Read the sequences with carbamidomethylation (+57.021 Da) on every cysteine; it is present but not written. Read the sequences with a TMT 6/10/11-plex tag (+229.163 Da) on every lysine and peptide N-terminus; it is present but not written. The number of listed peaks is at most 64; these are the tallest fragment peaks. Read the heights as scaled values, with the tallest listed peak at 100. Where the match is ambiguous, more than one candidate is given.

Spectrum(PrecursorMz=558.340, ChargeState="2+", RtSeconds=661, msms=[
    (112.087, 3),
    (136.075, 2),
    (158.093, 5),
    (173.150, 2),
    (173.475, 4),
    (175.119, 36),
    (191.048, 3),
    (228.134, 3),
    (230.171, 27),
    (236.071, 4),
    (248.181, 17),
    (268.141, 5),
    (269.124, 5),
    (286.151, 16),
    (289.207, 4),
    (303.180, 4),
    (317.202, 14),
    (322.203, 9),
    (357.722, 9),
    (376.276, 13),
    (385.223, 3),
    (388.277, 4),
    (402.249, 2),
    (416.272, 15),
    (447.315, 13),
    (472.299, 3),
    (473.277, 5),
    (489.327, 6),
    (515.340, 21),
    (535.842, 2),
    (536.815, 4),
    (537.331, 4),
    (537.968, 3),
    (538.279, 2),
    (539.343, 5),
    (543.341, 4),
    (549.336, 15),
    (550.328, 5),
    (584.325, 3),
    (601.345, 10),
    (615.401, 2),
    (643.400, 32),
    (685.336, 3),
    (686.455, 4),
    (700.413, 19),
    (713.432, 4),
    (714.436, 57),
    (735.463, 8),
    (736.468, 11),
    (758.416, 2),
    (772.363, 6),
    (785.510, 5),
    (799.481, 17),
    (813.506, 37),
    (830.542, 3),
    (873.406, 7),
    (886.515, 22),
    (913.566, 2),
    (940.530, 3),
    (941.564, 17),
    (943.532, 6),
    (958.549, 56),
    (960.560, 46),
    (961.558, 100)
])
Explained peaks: y1 +R at 175.119, y2 +Q at 303.180, y3 +V at 402.249, y5 +QA at 601.345, y6 +V at 700.413, y7 +V at 799.481, b1 +S at 317.202, b2 +V at 416.272, b3 +V at 515.340, b4 +Q at 643.400, b5 +A at 714.436, b6 +V at 813.506, b7 +Q at 941.564, y1-17 at 158.093, y2-17 at 286.151, y3-17 at 385.223, a1 at 289.207, a2 at 388.277, a4 at 615.401, a6 at 785.510, a7 at 913.566, precursor-18^2 at 549.336, VQ internal at 228.134, imm. R-17 at 112.087, intact tag at 230.171
Candidates: {"SVVQAVQR": "confident"}
Bond coverage: 7 of 7
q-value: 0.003
Protein match: Acetohydroxy-acid reductoisomerase (CHLRE_10g434750v5, A8IAT4)
Residues: 370-377
Neutral mass: 1114.665 Da

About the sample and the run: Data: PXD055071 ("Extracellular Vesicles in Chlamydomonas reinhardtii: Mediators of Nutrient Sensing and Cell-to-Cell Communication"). Species sampled: Chlamydomonas reinhardtii. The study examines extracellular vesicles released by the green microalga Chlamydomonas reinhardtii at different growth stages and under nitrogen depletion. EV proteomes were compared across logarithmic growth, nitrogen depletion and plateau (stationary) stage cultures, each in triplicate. Experimental condition: material: extracellular vesicles from culture medium. The peptides result from digestion with trypsin. Instrument: Orbitrap Fusion, HCD.